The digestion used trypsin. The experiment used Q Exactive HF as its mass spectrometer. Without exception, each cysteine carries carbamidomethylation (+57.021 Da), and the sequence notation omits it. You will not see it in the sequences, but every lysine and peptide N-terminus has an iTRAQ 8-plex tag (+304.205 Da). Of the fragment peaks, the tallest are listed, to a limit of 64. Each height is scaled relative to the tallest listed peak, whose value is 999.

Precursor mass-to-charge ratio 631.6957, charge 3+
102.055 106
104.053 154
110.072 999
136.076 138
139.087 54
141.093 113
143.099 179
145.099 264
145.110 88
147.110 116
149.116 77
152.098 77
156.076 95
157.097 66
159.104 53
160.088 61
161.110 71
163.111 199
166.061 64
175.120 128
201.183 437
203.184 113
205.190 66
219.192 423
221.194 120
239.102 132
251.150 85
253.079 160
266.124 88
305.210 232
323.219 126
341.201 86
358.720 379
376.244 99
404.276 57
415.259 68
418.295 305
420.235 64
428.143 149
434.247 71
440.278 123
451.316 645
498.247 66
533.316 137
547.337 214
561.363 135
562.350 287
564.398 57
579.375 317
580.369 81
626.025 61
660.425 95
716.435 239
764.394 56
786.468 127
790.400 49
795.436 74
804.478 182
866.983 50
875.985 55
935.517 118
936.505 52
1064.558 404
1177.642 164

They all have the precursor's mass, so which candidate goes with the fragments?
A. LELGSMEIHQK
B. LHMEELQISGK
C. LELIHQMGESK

A: LELGSMEIHQK.

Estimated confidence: 0.99
Assignments: y1+ at 451.316, y2+ at 579.375, y3+ at 716.435, y3++ at 358.720, y4++ at 415.259, b1+ at 418.295, b2+ at 547.337, b3+ at 660.425, b5+ at 804.478, b6+ at 935.517, b7+ at 1064.558, b8+ at 1177.642, y2-H2O+ at 561.363, y2-NH3+ at 562.350, b5-H2O+ at 786.468, precursor-NH3+++ at 626.025, int. IH at 251.150, int. HQ at 266.124, imm E at 102.055, imm M at 104.053, imm H at 110.072, cleaved tag at 305.210